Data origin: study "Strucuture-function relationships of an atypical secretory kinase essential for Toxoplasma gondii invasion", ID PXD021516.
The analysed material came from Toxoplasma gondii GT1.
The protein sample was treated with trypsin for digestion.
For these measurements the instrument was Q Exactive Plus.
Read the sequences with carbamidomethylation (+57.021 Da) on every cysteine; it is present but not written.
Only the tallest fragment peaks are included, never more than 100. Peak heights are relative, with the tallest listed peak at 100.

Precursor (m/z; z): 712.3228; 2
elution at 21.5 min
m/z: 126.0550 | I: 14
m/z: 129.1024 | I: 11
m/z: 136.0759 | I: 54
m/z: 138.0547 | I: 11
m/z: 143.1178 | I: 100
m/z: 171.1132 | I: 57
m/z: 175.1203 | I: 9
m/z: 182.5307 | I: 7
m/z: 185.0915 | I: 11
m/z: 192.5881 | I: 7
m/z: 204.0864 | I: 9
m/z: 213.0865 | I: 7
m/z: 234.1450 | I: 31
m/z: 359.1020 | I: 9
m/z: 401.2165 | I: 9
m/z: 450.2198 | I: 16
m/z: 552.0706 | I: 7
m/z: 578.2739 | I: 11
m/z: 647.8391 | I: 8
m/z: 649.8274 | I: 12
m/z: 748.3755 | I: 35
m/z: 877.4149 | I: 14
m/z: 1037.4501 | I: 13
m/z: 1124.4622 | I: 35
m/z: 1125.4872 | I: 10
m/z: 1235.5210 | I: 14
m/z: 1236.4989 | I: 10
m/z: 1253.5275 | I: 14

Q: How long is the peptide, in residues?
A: Residue count: 13.

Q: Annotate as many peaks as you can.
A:
- y1-H2O, 129.1024
- a2, 143.1178
- b2, 171.1132
- y2, 234.1450
- y4, 450.2198
- y5, 578.2739
- y7, 748.3755
- y8, 877.4149
- y9, 1037.4501
- y11-H2O, 1235.5210
- y11-NH3, 1236.4989
- y11, 1253.5275

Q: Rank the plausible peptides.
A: AVESCEGIQTDSK, firm, 99%

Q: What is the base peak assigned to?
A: The m/z 143.1178 peak is a2, meaning the first 2 residues (AV), charge 1+, minus CO.

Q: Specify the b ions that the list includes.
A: b2.